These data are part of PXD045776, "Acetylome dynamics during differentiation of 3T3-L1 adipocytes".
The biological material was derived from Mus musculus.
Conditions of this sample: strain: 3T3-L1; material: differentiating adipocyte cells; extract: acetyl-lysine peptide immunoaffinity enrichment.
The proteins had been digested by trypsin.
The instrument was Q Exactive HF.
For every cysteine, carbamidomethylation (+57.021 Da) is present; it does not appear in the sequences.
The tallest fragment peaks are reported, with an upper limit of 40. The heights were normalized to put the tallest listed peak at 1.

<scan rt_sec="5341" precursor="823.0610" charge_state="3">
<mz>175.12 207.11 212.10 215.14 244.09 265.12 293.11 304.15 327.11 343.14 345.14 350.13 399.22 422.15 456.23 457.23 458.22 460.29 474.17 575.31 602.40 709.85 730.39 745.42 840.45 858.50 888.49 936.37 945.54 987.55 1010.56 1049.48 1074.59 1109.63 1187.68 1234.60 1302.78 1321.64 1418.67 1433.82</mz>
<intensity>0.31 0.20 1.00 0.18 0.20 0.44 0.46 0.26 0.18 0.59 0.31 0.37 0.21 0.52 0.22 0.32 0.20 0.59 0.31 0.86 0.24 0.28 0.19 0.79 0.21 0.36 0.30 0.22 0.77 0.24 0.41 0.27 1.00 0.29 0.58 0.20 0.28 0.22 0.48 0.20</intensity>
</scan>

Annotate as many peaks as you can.
y1 = 175.12 | a2 = 207.11 | internal LT = 215.14 | internal DQ = 244.09 | b3 = 350.13 | internal LK[Acetyl]D = 399.22 | y4 = 460.29 | y5 = 575.31 | y12²⁺ = 709.85 | y6 = 745.42 | y7 = 858.50 | y8 = 945.54 | b9 = 1049.48 | y10 = 1234.60 | y11 = 1321.64

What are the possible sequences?
YADLTEDQLPSCESLK[Acetyl]DTIAR (high)

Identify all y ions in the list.
y1, y4, y5, y6, y7, y8, y10, y11 and y12.

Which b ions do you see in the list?
b3 and b9.

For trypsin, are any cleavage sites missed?
None were missed.

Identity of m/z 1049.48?
m/z 1049.48 = b9; the first 9 residues (YADLTEDQL), charge 1+.